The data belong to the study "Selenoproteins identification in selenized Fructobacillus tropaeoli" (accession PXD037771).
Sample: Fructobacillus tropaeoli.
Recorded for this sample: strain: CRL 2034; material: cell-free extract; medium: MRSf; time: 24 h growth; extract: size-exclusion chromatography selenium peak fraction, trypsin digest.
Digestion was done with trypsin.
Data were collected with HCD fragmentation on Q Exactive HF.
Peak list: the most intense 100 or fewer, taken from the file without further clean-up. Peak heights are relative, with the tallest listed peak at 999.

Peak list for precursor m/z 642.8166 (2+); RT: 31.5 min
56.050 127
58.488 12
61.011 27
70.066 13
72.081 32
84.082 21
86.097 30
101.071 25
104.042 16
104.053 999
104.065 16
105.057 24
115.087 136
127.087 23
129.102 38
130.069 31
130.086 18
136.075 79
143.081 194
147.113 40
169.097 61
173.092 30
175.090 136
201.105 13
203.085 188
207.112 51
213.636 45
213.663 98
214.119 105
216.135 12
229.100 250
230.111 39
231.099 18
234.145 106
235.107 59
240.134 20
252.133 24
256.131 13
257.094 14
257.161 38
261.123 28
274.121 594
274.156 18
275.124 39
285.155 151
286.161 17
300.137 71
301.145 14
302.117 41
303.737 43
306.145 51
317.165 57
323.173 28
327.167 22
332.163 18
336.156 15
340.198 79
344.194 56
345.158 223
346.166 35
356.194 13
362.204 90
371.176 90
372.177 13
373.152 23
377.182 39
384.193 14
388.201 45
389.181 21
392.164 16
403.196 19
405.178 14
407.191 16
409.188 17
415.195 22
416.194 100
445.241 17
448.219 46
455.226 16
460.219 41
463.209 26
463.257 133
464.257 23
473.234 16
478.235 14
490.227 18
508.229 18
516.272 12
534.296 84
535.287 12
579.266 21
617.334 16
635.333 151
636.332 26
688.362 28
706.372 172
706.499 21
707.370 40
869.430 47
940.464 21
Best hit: AAMAAYATATQSK
Posterior probability: 0.99
Next best: none
Modifications: none | Chemical formula: C54H89N15O19S | Share of listed intensity explained: 67% | Cleavages seen: 11 of 12 | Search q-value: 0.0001 | From protein: Gram-positive cocci surface proteins LPxTG domain-containing protein (R53137_KAKDMLNK_01483, A0ABM9N162) | Observed mass: 1283.619 Da | Order not shown by the fragments: none
Assignments: 84.08 is immonium K-17, 101.07 is immonium Q, 104.05 is immonium M, 105.06 is immonium M M+1, 115.09 is a2, 129.10 is y1-18, 130.09 is y1-17, 136.08 is immonium Y, 143.08 is b2, 147.11 is y1, 173.09 is internal AT, 175.09 is internal AM-28, 203.09 is internal AM, 207.11 is internal AY-28, 216.14 is y2-18, 230.11 is internal TQ, 234.15 is y2, 235.11 is internal AY, 274.12 is b3, 275.12 is b3 M+1, 306.15 is internal AAY, 317.17 is a4, 336.16 is internal YAT, 344.19 is y3-18, 345.16 is b4, 362.20 is y3, 377.18 is internal AAYA, 388.20 is a5, 407.19 is internal AYAT, 416.19 is b5, 445.24 is y4-18, 463.26 is y4, 464.26 is y4 M+1, 516.27 is y5-18, 534.30 is y5, 579.27 is b6, 617.33 is y6-18, 635.33 is y6, 636.33 is y6 M+1, 688.36 is y7-18, 706.37 is y7, 707.37 is y7 M+1, 869.43 is y8, 940.46 is y9